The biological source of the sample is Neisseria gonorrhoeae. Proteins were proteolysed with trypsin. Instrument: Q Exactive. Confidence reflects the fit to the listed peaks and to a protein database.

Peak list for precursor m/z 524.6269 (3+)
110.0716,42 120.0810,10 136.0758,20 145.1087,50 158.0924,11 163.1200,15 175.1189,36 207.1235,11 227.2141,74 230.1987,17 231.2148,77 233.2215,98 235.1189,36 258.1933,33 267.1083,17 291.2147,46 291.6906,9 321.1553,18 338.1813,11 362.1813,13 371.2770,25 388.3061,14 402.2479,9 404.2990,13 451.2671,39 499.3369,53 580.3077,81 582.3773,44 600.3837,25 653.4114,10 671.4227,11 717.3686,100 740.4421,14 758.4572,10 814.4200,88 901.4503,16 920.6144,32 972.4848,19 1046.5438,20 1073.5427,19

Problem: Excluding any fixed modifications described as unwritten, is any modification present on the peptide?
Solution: Yes, the peptide carries an iTRAQ 4-plex tag on the N-terminus.

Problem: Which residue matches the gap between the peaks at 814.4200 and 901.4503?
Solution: The observed gap, 87.0303, agrees with the residue mass of serine (S), 87.0320.

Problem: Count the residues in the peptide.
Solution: It has 12 residues.

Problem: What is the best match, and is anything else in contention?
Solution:
1. (itraq4)-ILQTASPHELYR (confidence 0.99)

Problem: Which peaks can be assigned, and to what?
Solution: {"110.0716": "H immonium", "136.0758": "Y immonium", "145.1087": "cleaved tag", "158.0924": "y1-NH3", "175.1189": "y1", "207.1235": "internal-PH-CO", "230.1987": "a1", "235.1189": "internal-PH", "258.1933": "b1", "267.1083": "internal-HE", "321.1553": "y2-NH3", "338.1813": "y2", "371.2770": "b2", "451.2671": "y3", "499.3369": "b3", "580.3077": "y4", "582.3773": "b4-H2O", "600.3837": "b4", "653.4114": "b5-H2O", "671.4227": "b5", "717.3686": "y5", "740.4421": "b6-H2O", "758.4572": "b6", "814.4200": "y6", "901.4503": "y7", "972.4848": "y8", "1073.5427": "y9"}